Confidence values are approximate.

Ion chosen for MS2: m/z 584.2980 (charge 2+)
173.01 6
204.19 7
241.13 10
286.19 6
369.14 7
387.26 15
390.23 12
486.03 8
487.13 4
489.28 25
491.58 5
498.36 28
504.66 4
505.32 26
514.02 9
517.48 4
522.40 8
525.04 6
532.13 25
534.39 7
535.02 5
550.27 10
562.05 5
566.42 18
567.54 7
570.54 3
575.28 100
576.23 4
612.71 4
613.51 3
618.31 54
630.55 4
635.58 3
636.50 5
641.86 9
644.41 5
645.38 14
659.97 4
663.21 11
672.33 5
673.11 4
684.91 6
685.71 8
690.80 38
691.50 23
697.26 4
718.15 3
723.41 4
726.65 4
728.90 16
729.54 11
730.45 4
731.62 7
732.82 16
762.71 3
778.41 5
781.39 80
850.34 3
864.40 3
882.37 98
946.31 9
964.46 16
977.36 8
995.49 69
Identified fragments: 204.19 y2+ +GK, 390.23 y4+ +GE, 505.32 y5+ +D, 618.31 y6+ +I, 781.39 y7+ +Y, 882.37 y8+ +T, 995.49 y9+ +L, 498.36 y9++, 173.01 b2+ +TA, 286.19 b3+ +L, 387.26 b4+ +T, 550.27 b5+ +Y, 778.41 b7+ +ID, 964.46 b9+ +GE, 864.40 y8-H2O+, 489.28 y9-H2O++, 369.14 b4-H2O+, 645.38 b6-H2O+, 575.28 precursor-H2O++
Shortlist:
* TALTYIDGEGK 0.99
Mods: none
Elemental formula: C51H82N12O19
Theoretical neutral mass: 1166.5819 Da
Matched intensity: 62%
Backbone bonds with an ion: 7 of 10
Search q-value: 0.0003

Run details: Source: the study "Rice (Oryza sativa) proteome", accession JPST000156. The sample was sourced from Oryza sativa. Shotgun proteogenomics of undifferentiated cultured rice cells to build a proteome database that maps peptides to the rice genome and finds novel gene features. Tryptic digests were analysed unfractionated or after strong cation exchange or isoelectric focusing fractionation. Sample conditions: material: undifferentiated cultured cells; extract: tryptic digest. Digested with trypsin. MS/MS acquired on LTQ Orbitrap. Expect fragment mass errors of up to 0.5 m/z.